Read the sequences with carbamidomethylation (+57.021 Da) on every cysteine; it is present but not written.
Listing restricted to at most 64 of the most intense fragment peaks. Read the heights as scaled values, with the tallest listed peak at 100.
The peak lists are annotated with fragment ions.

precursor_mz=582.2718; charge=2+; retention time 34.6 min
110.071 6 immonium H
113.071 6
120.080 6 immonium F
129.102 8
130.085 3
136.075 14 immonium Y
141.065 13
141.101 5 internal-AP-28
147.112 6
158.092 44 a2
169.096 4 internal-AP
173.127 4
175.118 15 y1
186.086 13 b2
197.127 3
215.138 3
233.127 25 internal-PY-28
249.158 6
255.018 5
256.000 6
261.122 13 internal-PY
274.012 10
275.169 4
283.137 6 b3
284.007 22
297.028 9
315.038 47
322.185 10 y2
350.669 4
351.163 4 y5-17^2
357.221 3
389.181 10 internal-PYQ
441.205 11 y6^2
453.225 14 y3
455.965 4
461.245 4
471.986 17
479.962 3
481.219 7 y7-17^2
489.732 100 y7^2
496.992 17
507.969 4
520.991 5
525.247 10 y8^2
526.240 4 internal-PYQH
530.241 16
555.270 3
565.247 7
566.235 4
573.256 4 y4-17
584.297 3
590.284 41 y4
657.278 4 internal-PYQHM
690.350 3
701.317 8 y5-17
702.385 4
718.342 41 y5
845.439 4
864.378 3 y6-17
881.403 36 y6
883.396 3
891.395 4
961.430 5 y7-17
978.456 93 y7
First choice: NAPYQHMFR [99%]
Calculated monoisotopic mass: 1162.5342 Da
Explained intensity: 68%
Protein match: Inositol 1,4,5-trisphosphate-gated calcium channel ITPR3 (ITPR3, Q14573)
Residues: 546-554

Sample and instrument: The biological source of the sample is Homo sapiens. Digestion was done with trypsin. Fragmentation | HCD.